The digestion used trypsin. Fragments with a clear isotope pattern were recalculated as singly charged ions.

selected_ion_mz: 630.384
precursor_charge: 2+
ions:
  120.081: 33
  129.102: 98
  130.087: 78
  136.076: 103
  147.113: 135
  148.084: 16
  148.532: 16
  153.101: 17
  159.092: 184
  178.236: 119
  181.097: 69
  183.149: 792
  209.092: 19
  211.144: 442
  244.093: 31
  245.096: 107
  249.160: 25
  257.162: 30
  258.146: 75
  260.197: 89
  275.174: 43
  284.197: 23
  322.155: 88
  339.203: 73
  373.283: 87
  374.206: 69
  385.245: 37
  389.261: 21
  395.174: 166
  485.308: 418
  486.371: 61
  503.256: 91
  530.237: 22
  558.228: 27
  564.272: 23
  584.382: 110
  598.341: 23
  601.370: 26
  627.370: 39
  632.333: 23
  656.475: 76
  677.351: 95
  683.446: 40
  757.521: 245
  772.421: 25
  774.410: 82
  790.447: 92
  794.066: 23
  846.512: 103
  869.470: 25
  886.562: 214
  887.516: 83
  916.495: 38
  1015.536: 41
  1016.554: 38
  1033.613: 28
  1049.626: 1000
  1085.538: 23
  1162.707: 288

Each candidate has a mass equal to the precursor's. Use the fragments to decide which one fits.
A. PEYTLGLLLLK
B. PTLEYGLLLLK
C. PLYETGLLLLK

C.

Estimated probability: 0.99
Identified fragments: y9 1049.626, a2 183.149, b2 211.144, y10 1162.707, y7 757.521, y8 886.562, y1 147.113, imm(Y) 136.076, y1-H2O 129.102, b4 503.256, y2 260.197, y3 373.283, b7 774.410, y1-NH3 130.087, y6 656.475, b3 374.206, y4 486.371, internal TGLL 385.245, b8-H2O 869.470, internal GLL 284.197